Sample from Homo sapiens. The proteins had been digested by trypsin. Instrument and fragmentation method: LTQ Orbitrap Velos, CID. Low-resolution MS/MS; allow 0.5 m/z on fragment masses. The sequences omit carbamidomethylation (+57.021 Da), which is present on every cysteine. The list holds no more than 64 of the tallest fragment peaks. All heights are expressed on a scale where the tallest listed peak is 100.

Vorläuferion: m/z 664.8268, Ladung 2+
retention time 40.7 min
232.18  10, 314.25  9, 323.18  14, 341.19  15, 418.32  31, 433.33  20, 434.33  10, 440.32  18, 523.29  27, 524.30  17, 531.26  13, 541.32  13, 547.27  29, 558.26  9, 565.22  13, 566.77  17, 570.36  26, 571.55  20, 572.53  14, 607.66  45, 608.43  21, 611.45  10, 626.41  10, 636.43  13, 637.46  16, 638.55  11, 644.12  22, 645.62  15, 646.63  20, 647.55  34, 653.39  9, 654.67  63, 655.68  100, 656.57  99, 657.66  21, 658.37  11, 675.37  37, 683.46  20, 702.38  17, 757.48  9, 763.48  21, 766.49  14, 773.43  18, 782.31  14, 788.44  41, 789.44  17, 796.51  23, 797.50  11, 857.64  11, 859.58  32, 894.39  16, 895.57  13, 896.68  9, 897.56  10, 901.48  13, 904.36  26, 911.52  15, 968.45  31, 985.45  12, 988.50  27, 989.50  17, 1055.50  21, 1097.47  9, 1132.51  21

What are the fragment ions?
232.18 [y2+], 418.32 [y4+], 547.27 [y5+], 675.37 [y6+], 788.44 [y7+], 901.48 [y8+], 988.50 [y9+], 607.66 [y11++], 341.19 [b3+], 541.32 [b5+], 782.31 [b7+], 911.52 [b8+], 968.45 [b9+], 1097.47 [b10+], 658.37 [y6-NH3+], 323.18 [b3-H2O+], 523.29 [b5-H2O+], 636.43 [b6-H2O+], 637.46 [b6-NH3+], 894.39 [b8-NH3+], 655.68 [precursor-H2O++], 789.44 [y7+ M+1], 989.50 [y9+ M+1]

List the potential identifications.
NPESLLQEGEGR
Est. probability: 0.99
Next best: nothing close

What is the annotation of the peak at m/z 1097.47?
m/z 1097.47: b10+, the first 10 residues (NPESLLQEGE), charge 1+.

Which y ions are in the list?
y2, y4, y5, y6, y7, y8, y9 and y11.

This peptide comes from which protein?
Retinoic acid receptor responder protein 1 (RARRES1, P49788), residues 111 to 122.

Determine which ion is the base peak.
m/z 655.68, ion precursor-H2O++, the whole peptide after loss of water.